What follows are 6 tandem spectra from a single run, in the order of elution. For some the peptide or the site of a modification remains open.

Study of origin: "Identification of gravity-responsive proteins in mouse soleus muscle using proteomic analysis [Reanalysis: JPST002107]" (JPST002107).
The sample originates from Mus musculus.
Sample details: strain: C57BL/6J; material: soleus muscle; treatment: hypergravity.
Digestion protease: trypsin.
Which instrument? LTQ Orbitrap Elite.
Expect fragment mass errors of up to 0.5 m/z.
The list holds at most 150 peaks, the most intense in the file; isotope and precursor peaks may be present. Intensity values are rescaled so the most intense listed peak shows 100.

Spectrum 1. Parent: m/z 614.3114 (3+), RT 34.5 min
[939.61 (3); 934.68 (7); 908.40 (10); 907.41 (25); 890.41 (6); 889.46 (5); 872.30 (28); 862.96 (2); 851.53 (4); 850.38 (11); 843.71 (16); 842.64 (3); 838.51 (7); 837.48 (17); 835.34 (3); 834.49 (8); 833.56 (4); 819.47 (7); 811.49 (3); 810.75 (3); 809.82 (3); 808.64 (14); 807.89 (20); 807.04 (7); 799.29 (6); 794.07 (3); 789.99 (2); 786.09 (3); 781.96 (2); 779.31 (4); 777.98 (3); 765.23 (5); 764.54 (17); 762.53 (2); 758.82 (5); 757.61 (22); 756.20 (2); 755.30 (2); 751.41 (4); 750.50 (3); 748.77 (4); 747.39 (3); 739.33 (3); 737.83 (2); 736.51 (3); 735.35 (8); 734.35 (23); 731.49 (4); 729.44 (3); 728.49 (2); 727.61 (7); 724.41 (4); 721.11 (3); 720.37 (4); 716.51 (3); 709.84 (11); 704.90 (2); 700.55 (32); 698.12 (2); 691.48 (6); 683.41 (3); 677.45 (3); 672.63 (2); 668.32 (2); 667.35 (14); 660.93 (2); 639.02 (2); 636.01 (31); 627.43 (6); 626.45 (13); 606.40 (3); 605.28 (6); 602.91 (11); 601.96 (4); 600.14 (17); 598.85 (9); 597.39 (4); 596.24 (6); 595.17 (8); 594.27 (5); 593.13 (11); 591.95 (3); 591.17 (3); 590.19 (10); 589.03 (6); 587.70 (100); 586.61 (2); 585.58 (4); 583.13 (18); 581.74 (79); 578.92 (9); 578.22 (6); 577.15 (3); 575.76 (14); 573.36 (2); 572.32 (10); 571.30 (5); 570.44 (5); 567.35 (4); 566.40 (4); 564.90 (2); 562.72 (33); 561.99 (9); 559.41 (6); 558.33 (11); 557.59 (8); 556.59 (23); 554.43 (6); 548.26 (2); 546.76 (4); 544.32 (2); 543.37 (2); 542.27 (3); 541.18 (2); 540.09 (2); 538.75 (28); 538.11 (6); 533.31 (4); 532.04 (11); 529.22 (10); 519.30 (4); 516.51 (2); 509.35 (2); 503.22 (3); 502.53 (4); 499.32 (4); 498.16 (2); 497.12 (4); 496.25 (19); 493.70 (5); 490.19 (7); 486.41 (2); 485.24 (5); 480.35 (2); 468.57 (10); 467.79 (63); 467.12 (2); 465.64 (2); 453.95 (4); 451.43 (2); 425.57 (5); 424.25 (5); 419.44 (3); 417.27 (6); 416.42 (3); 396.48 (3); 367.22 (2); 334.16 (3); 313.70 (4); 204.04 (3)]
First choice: VGPP(+15.99)GPSGNAGPP(+15.99)GPP(+15.99)GPVGK
Confidence in the match: 60%
Could also be: VGPP(+15.99)GPSGNAGPP(+15.99)GPPGP(+15.99)VGK 5%; other 35%
The peaks do not settle the modification site.
Precursor neutral mass: 1839.912 Da
Peak identities under the best match: [(667.35, "y7+"), (724.41, "y8+"), (837.48, "y9+"), (467.79, "y10++"), (496.25, "y11++"), (532.04, "y12++"), (709.84, "y16++"), (367.22, "b4+"), (424.25, "b5+"), (850.38, "b10+"), (907.41, "b11+"), (587.70, "b14++"), (636.01, "b15++"), (700.55, "y16-H2O++"), (590.19, "b7-H2O+"), (578.92, "b14-H2O++"), (591.17, "b7-H2O+ 13C"), (668.32, "y7+ 13C"), (838.51, "y9+ 13C"), (851.53, "b10+ 13C"), (908.40, "b11+ 13C")]

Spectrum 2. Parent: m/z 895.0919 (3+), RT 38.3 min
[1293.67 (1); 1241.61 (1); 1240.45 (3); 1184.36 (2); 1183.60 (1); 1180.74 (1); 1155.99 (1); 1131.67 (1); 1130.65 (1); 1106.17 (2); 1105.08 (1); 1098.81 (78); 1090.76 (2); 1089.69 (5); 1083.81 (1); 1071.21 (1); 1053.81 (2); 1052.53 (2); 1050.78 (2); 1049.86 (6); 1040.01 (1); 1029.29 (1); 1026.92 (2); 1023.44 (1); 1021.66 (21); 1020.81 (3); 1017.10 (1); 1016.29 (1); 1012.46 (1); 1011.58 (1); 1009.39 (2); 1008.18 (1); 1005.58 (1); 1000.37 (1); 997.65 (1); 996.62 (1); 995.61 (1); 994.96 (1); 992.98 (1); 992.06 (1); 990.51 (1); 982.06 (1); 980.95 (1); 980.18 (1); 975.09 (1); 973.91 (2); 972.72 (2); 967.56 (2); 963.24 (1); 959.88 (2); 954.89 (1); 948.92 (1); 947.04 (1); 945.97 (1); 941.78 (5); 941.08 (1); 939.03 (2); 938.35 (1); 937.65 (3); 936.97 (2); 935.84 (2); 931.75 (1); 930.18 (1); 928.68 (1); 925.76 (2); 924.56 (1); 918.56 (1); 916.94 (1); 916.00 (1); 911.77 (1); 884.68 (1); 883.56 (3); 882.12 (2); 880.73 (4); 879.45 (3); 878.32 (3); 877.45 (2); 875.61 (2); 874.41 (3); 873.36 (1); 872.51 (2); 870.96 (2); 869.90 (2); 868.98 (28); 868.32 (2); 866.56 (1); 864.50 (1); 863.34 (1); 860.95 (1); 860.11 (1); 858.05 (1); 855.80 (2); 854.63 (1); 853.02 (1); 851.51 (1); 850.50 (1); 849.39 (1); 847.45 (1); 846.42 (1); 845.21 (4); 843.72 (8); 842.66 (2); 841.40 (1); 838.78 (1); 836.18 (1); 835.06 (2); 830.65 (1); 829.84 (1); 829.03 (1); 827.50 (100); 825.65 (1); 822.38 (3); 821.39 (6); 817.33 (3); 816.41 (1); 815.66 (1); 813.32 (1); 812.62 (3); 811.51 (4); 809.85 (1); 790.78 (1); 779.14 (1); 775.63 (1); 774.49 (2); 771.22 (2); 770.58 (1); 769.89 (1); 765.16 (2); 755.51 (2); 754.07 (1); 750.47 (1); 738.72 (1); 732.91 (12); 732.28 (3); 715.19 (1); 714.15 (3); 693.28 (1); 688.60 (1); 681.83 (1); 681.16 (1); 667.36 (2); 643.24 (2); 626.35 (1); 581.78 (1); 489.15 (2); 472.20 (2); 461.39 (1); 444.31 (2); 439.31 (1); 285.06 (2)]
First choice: none found
Precursor neutral mass: 2682.254 Da

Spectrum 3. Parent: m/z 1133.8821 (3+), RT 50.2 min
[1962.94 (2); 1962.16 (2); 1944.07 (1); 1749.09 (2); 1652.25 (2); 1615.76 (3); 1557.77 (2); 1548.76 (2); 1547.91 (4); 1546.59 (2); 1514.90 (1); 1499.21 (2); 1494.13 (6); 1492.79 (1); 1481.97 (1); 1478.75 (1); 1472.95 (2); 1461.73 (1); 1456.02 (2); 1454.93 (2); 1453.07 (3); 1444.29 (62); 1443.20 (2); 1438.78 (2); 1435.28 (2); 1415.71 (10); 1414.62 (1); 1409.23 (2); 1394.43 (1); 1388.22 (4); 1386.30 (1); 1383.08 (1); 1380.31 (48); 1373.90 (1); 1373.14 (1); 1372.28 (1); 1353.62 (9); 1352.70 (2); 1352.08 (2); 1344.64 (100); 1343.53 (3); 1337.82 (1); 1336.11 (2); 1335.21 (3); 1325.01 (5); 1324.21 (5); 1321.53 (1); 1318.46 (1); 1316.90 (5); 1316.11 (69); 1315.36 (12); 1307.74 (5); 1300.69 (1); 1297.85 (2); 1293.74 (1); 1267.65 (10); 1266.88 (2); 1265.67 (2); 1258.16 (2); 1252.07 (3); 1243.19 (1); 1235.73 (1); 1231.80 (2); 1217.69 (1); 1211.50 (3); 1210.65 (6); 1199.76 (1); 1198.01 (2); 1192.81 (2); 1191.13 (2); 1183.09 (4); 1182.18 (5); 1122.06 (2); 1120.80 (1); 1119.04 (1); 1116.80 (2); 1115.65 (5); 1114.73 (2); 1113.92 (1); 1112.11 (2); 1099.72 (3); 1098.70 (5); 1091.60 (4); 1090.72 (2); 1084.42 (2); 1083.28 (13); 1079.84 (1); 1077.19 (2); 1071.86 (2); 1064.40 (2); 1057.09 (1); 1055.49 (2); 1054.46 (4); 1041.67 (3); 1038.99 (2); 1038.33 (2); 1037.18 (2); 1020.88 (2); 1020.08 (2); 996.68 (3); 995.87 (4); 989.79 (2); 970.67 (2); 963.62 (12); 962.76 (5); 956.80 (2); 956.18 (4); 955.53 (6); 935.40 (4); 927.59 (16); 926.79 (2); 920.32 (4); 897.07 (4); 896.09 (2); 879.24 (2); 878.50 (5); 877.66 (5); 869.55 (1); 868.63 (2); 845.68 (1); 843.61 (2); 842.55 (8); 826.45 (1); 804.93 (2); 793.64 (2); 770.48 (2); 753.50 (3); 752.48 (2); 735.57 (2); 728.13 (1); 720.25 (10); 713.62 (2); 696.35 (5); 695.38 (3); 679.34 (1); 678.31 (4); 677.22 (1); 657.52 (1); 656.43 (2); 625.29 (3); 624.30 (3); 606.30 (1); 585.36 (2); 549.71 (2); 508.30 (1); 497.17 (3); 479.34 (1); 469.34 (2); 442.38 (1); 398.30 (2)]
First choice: GNDGAVGAAGPP(+15.99)GPTGPTGPP(+15.99)GFP(+15.99)GAVGAKGEAGPQGAR
Confidence in the match: 70%
Could also be: other 30%
Precursor neutral mass: 3398.624 Da
Peak identities: [(585.36, "y6+"), (842.55, "y9+"), (1041.67, "y11+"), (1098.70, "y12+"), (720.25, "y16++"), (878.50, "y19++"), (955.53, "y21++"), (1054.46, "y23++"), (1083.28, "y24++"), (1182.18, "y26++"), (1210.65, "y27++"), (1316.11, "y29++"), (1344.64, "y30++"), (1547.91, "b19+"), (497.17, "b6-NH3+"), (624.30, "b8-H2O+"), (696.35, "b9-NH3+"), (963.62, "b12-NH3+"), (843.61, "y9+ 13C"), (1099.72, "y12+ 13C"), (1548.76, "b19+ 13C")]

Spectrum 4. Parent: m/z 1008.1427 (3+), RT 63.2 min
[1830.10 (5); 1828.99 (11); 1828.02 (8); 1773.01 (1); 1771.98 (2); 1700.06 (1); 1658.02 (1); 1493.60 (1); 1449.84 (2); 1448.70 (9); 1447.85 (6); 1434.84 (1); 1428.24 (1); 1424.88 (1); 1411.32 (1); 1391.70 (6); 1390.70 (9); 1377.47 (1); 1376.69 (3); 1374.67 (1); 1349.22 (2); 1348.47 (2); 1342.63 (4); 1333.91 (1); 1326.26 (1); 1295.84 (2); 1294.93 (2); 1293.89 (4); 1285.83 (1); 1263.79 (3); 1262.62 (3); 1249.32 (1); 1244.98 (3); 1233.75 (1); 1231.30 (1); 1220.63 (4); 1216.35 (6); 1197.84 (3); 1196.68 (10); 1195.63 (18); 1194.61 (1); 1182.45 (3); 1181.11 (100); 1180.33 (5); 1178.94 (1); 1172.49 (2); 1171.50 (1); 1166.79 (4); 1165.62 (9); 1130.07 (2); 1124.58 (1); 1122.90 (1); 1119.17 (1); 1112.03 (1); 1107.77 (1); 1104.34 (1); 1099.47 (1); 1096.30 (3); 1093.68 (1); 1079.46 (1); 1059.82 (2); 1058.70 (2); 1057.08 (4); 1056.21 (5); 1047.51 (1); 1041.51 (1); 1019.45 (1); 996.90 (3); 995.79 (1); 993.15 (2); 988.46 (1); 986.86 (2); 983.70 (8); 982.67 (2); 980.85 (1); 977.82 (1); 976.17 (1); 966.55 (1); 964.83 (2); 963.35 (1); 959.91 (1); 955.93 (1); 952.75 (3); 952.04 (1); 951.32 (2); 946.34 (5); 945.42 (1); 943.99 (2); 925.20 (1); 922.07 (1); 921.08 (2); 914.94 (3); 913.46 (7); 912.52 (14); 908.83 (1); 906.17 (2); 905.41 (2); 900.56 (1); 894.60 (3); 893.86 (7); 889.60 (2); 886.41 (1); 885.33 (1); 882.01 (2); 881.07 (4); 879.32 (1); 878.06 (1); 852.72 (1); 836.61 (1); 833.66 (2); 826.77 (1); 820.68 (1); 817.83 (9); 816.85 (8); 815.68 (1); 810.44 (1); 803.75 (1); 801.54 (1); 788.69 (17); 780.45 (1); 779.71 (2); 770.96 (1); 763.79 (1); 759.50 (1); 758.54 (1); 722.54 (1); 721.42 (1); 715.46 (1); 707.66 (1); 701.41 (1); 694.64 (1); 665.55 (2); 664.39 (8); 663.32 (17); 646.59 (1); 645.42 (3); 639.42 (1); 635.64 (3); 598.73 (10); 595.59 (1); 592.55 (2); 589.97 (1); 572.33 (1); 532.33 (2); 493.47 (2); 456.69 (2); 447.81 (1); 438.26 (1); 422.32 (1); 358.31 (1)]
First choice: GLPGPP(+15.99)GAP(+15.99)GPQGFQGPPGEPGEPGGSGPMGPR
Confidence in the match: 25%
Could also be: GLP(+15.99)GPPGAP(+15.99)GPQGFQGPPGEPGEPGGSGPMGPR 10%; other 65%
The peaks do not settle the modification site.
Precursor neutral mass: 3021.406 Da
Peak identities under the best match: [(912.52, "y10+"), (1195.63, "y13+"), (598.73, "y13++"), (788.69, "y17++"), (816.85, "y18++"), (881.07, "y19++"), (1216.35, "y26++"), (1244.98, "y27++"), (663.32, "b8+"), (1058.70, "b12+"), (1262.62, "b14+"), (1390.70, "b15+"), (1447.85, "b16+"), (1828.02, "b20+"), (1056.21, "b23++"), (894.60, "y10-H2O+"), (645.42, "b8-H2O+"), (646.59, "b8-H2O+ 13C"), (664.39, "b8+ 13C"), (913.46, "y10+ 13C"), (1059.82, "b12+ 13C"), (1196.68, "y13+ 13C"), (1391.70, "b15+ 13C"), (1828.99, "b20+ 13C")]

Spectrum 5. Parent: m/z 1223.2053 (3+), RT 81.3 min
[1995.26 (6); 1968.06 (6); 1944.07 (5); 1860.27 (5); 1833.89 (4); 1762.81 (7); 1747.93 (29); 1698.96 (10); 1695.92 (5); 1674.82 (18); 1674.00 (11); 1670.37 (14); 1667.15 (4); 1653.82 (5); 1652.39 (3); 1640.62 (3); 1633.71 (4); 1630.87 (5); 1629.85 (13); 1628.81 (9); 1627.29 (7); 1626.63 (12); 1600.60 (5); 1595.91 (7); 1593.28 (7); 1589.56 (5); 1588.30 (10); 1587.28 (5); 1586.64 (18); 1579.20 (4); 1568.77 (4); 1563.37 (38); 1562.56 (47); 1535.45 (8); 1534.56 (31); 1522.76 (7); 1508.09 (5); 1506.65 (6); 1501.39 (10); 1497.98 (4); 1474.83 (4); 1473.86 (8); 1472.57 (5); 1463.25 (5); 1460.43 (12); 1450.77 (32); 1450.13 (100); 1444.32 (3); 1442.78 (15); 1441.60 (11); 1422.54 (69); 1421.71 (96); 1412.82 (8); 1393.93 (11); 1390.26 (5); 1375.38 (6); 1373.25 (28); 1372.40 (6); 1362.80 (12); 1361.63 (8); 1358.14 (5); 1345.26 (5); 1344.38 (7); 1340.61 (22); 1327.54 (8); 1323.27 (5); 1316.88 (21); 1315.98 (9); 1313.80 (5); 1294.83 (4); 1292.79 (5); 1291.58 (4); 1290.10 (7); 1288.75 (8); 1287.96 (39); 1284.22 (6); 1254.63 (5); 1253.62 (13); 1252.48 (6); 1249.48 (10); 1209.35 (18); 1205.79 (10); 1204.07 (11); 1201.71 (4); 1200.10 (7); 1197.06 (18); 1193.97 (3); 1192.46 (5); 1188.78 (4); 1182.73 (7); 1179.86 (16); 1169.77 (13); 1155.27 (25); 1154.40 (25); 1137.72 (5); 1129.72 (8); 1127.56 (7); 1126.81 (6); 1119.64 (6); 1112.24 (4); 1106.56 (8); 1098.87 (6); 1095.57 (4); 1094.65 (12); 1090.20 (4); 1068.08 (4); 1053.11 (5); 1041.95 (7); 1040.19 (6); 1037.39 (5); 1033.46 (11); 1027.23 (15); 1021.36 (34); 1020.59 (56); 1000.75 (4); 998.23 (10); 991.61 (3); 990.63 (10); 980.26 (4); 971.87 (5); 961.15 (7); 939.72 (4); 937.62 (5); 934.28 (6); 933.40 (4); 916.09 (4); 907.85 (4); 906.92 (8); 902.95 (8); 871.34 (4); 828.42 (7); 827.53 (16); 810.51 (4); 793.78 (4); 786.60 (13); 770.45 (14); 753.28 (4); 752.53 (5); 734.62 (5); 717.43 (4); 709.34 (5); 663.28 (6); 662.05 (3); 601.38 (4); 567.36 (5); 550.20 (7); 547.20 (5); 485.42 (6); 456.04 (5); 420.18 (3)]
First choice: GSQGSQGPAGPP(+15.99)GPP(+15.99)GPP(+15.99)GPP(+15.99)GVSGGGYDFGFEGDFYR
Confidence in the match: 30%
Could also be: other 70%
Precursor neutral mass: 3666.594 Da
Peak identities: [(933.40, "y7+"), (990.63, "y8+"), (1252.48, "y10+"), (1472.57, "y12+"), (1586.64, "y14+"), (1020.59, "y19++"), (1154.40, "y22++"), (1182.73, "y23++"), (1287.96, "y25++"), (1315.98, "y26++"), (1450.13, "y29++"), (1562.56, "y32++"), (1626.63, "y33++"), (770.45, "b9+"), (827.53, "b10+"), (1037.39, "b12+"), (1094.65, "b13+"), (1361.63, "b16+"), (1628.81, "b19+"), (998.23, "b23++"), (1534.56, "b34++"), (786.60, "b18++ or y6+"), (1441.60, "b32++ or b17-NH3+"), (828.42, "b10+ 13C"), (991.61, "y8+ 13C"), (1095.57, "b13+ 13C")]

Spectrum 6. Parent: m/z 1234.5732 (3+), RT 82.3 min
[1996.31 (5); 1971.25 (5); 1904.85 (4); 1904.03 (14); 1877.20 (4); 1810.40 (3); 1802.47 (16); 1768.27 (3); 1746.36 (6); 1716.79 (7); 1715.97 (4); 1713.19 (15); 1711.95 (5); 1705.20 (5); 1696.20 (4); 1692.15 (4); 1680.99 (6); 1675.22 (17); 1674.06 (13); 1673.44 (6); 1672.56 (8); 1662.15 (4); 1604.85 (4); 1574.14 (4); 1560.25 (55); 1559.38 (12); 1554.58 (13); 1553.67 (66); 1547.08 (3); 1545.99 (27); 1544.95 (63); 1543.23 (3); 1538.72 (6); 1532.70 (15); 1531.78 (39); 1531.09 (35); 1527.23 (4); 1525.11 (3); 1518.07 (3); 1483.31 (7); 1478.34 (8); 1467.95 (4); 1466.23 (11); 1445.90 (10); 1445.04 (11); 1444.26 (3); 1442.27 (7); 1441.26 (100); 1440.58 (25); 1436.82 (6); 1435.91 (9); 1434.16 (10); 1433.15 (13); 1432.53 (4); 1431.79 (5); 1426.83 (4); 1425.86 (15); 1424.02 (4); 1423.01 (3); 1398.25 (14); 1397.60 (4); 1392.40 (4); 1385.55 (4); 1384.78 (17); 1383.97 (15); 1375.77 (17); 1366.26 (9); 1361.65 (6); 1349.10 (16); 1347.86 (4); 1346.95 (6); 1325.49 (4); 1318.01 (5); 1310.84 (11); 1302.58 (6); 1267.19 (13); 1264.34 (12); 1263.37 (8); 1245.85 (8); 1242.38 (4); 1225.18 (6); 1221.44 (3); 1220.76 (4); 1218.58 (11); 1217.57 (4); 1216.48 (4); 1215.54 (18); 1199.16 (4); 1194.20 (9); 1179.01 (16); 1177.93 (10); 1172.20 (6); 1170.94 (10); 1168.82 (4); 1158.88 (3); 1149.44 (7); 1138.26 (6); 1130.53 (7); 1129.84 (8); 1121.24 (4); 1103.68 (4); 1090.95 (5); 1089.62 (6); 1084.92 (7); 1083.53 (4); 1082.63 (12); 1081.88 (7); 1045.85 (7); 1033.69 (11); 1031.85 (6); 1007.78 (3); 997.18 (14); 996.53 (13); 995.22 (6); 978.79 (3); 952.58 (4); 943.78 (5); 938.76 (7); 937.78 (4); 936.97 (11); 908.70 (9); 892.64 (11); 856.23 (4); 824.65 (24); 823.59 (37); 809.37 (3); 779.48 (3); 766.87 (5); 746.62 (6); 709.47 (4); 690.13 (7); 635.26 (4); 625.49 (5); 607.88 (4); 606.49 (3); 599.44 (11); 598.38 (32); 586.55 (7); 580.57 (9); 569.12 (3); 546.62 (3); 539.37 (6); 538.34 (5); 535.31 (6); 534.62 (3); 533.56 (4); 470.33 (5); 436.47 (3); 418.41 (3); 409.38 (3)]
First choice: unidentified
Precursor neutral mass: 3700.698 Da